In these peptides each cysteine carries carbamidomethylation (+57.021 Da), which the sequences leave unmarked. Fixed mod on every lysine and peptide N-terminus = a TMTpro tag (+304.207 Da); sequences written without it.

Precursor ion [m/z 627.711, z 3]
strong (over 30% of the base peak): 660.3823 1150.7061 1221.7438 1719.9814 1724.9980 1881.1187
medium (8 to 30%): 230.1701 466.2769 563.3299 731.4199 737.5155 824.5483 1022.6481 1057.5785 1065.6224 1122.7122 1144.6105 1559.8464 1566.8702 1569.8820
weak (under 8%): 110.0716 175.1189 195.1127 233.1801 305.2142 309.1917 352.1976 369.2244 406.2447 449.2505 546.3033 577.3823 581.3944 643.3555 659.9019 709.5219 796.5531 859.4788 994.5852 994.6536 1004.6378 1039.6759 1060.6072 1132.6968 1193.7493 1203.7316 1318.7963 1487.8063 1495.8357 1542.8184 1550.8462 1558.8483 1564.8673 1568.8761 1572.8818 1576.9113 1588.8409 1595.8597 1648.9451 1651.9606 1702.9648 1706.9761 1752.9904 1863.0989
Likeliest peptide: KSPTQAPPPPPR 0.99
Calculated mass: 1880.1129 Da
Explained intensity: 56%
Bonds covered: 9 of 11
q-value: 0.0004
Protein match: Sorbin and SH3 domain-containing protein 2 isoform X1 (SORBS2, A0A9F5MUI1)
Protein positions: 81-92
Order not shown by the fragments: P3-T4
Peaks accounted for: y1 at 175.1189 | y3 at 369.2244 | y4 at 466.2769 | y5 at 563.3299 | y6 at 660.3823 | y7 at 731.4199 | y8 at 859.4788 | y10 at 1057.5785 | y11 at 1144.6105 | b1 at 737.5155 | b2 at 824.5483 | b4 at 1022.6481 | b5 at 1150.7061 | b6 at 1221.7438 | b7 at 1318.7963 | b7++ at 659.9019 | y3-NH3 at 352.1976 | y4-NH3 at 449.2505 | y5-NH3 at 546.3033 | y6-NH3 at 643.3555 | b4-H2O at 1004.6378 | b5-H2O at 1132.6968 | b6-H2O at 1203.7316 | a1 at 709.5219 | a2 at 796.5531 | a4 at 994.6536 | a5 at 1122.7122 | a6 at 1193.7493 | parent at 1881.1187 | internal PP at 195.1127 | intact tag at 305.2142

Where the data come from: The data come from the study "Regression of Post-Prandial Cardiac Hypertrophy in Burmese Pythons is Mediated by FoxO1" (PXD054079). Source organism: Python bivittatus. Conditions of this sample: material: heart ventricle tissue; mixed: pooled feeding timepoints (TMT multiplex). Digestion: trypsin. Analysis was carried out on Q Exactive HF-X. The software merged each recognised isotope cluster into one peak at charge 1.